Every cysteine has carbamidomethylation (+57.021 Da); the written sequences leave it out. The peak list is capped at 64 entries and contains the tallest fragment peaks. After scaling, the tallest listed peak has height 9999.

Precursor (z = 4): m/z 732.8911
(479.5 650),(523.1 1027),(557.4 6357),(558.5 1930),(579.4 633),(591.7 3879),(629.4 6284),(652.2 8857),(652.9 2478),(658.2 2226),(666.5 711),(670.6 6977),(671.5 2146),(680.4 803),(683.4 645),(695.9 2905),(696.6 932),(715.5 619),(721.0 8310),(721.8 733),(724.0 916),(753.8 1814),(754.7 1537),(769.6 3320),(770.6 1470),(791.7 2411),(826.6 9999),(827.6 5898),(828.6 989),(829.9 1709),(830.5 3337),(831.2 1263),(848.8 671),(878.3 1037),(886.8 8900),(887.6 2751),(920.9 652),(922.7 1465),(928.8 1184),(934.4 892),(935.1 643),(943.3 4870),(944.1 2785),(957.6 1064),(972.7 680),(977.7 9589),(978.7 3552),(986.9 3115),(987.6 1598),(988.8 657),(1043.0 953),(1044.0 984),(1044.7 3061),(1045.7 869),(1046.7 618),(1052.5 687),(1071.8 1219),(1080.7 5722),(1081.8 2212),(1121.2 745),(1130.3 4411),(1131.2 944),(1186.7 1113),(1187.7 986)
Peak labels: 557.4: y5, 670.6: y6, 769.6: y7, 826.6: y8, 957.6: y9, 479.5: y9++, 1044.7: y10, 579.4: y11++, 629.4: b6, 666.5: b12++, 829.9: b15++, 886.8: b16++, 943.3: b17++, 986.9: b18++, 1080.7: b20++, 1130.3: b21++, 1186.7: b22++, 977.7: b18-H2O++, 1071.8: b20-H2O++, 1121.2: b21-H2O++, 558.5: y5 M+1, 671.5: y6 M+1, 770.6: y7 M+1, 827.6: y8 M+1, 1045.7: y10 M+1
Possible sequences:
* ALGNICYDSHSLQAQLISMGVIPTLVK | very likely, 90%
Formula: C129H214N34O39S2; Calculated mass: 2927.5249 Da; Precursor error: +3.6 ppm; Share of listed intensity explained: 56%; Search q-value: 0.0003; Taxon: Mus musculus; Residues the ladder does not order: A1-C6, Y7-L12, Q13-Q15, P23-K27

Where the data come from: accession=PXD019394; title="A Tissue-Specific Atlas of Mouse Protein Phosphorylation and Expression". Species: Mus musculus. The sample: run type: fraction series; material: brain; extract: whole proteome, in-gel tryptic digest; fraction: 7. Digestion was done with trypsin. Instrument: LTQ Orbitrap; fragmentation: CID. MS2 resolution: low (0.5 m/z tolerance).